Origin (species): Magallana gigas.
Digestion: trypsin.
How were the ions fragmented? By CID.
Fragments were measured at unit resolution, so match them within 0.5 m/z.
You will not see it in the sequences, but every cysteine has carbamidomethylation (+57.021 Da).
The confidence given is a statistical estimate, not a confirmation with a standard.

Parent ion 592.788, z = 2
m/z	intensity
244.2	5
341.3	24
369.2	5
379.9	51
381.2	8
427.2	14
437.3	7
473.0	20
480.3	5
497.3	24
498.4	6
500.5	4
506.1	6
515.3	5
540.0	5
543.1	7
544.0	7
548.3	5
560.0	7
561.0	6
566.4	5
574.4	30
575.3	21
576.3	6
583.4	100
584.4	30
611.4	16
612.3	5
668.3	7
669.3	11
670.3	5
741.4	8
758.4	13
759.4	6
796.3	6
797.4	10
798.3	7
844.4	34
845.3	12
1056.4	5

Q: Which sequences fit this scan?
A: [-17.0265]-QEADFNRPPK [confident]

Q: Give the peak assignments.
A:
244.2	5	y_2
341.3	24	y_3
369.2	5	?
379.9	51	y_6++
381.2	8	?
427.2	14	b_4
437.3	7	y_7++
473.0	20	y_8++
480.3	5	y_4-NH3
497.3	24	y_4
498.4	6	y_4 iso1
500.5	4	?
506.1	6	?
515.3	5	?
540.0	5	?
543.1	7	?
544.0	7	?
548.3	5	?
560.0	7	?
561.0	6	?
566.4	5	?
574.4	30	b_5
575.3	21	?
576.3	6	?
583.4	100	precursor-H2O++
584.4	30	?
611.4	16	y_5
612.3	5	y_5 iso1
668.3	7	?
669.3	11	?
670.3	5	?
741.4	8	y_6-NH3
758.4	13	y_6
759.4	6	y_6 iso1
796.3	6	?
797.4	10	?
798.3	7	?
844.4	34	b_7
845.3	12	b_7 iso1
1056.4	5	?

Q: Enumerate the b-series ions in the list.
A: b4, b5 and b7.